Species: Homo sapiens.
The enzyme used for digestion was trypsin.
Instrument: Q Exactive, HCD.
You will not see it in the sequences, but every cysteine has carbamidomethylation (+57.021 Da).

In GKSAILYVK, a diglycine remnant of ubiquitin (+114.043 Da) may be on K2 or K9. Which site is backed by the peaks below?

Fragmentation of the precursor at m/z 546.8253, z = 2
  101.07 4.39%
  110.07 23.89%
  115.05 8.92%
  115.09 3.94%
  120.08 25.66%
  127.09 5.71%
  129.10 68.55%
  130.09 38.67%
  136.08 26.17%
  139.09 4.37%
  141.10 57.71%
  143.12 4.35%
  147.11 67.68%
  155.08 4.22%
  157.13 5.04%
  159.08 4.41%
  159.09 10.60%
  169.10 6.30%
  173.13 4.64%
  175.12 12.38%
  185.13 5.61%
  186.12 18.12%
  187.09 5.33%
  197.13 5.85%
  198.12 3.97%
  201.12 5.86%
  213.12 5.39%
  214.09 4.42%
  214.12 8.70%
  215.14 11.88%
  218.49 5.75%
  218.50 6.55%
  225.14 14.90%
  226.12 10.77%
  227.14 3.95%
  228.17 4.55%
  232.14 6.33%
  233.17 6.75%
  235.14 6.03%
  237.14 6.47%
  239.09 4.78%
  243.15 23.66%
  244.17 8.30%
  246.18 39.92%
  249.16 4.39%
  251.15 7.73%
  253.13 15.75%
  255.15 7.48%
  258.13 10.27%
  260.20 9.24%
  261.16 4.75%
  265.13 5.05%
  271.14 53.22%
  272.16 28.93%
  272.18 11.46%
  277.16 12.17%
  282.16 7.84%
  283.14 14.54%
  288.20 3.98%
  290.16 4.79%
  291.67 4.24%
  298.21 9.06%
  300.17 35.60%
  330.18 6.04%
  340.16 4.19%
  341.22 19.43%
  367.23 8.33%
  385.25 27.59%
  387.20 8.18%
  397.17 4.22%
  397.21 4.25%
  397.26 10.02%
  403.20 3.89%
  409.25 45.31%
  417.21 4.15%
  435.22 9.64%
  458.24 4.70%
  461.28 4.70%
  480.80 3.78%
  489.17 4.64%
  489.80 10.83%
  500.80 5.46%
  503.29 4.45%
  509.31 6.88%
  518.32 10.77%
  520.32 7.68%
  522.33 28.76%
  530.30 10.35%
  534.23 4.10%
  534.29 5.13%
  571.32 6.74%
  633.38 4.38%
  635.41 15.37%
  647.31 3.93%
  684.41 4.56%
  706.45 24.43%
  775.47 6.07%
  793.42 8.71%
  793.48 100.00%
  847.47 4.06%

Fits K2, not K9: y1 at 147.11, y3 at 409.25 and y7 at 793.48. It is on K2, making the peptide GK(+114.04)SAILYVK.

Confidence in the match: confident
Fragment ions:
147.11  y1
246.18  y2
409.25  y3
522.33  y4
635.41  y5
706.45  y6
793.48  y7
518.32  y8++
300.17  b2
387.20  b3
458.24  b4
571.32  b5
684.41  b6
847.47  b7
129.10  y1-H2O
130.09  y1-NH3
228.17  y2-H2O
775.47  y7-H2O
509.31  y8-H2O++
282.16  b2-H2O
283.14  b2-NH3
277.16  b5-H2O++
272.18  a2
272.16  internal-SAI
298.21  internal-AIL
385.25  internal-SAIL
461.28  internal-AILY
136.08  imm Y